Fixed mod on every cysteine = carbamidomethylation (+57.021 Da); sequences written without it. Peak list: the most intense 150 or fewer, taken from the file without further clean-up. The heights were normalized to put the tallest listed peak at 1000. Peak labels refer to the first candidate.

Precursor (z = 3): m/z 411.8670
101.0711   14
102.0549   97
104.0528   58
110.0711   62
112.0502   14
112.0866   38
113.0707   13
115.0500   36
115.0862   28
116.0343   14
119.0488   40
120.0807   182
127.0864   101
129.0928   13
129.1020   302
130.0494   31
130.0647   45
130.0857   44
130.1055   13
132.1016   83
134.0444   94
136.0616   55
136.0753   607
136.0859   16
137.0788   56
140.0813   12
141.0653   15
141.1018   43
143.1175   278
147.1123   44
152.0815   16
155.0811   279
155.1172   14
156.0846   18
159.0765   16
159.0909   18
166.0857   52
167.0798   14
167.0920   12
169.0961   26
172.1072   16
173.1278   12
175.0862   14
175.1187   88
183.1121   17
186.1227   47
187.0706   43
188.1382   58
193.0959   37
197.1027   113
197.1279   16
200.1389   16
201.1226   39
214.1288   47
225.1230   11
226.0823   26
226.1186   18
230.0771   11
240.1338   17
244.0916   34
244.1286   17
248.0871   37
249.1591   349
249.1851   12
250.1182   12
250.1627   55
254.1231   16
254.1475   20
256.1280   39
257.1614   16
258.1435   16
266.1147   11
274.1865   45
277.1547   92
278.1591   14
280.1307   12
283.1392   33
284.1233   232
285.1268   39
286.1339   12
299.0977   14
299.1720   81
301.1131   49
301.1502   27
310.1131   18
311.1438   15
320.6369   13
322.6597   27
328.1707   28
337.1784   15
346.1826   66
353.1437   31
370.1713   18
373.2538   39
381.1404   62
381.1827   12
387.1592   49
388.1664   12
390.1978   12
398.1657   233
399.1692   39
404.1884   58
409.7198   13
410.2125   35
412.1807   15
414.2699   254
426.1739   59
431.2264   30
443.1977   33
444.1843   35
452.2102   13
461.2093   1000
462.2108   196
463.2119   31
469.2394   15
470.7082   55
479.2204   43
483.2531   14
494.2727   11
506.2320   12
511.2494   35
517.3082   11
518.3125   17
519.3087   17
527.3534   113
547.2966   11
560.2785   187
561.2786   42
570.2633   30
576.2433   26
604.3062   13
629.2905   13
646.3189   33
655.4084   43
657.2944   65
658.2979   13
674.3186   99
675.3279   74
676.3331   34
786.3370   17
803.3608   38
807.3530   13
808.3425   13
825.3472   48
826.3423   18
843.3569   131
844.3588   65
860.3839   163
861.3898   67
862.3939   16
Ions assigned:
y1 +D 134.04
y3 +GG 248.09
y4 +R 404.19
y5 +G 461.21
y8 +ENV 803.36
y9 +G 860.38
y10^2+ +P 479.22
b2 +IY 277.15
b4 +PG 431.23
b6 +EN 674.32
y1-18 116.03
y3-18 230.08
y4-17 387.16
y5-18 443.20
y5-17 444.18
y8-17 786.34
y9-17 843.36
y10-17^2+ 470.71
b6-17 657.29
a2 249.16
a6 646.32
GG internal 115.05
PG-28 internal 127.09
PG internal 155.08
GE-28 internal 159.08
GE internal 187.07
GR internal 214.13
EN-18 internal 226.08
EN internal 244.09
PGE-18 internal 266.11
PGE internal 284.12
GEN internal 301.11
GRGG internal 328.17
PGEN internal 398.17
imm(E) 102.05
imm(R-17) 112.09
imm(Y) 136.08
imm(Y) isotope 137.08
PG internal isotope 156.08
a2 isotope 250.16
b2 isotope 278.16
PGE internal isotope 285.13
y4-17 isotope 388.17
PGEN internal isotope 399.17
y5 isotope 462.21
y5 2nd isotope 463.21
b6-17 isotope 658.30
b6 isotope 675.33
b6 2nd isotope 676.33
y9-17 isotope 844.36
y9 isotope 861.39
y9 2nd isotope 862.39
ID: IYPGENVGRGGD (almost certain)
Elemental formula: C52H80N16O19 | Calculated monoisotopic mass: 1232.5786 Da | Intensity explained: 57% | Peptide ends: one end was not made by the enzyme | Residues whose order the peaks leave open: I1-Y2, E5-N6

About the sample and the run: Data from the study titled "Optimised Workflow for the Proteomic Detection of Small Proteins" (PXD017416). The analysed material came from Bacillus subtilis subsp. subtilis str. 168. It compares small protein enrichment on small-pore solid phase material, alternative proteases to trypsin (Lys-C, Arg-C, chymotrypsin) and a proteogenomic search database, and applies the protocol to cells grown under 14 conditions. Recorded for this sample: strain: 168 trp+; material: cells (intracellular proteins); extract: Lys-C digest; method: Q Exactive, HCD. The protease used was trypsin. The peptide ions were fragmented by HCD.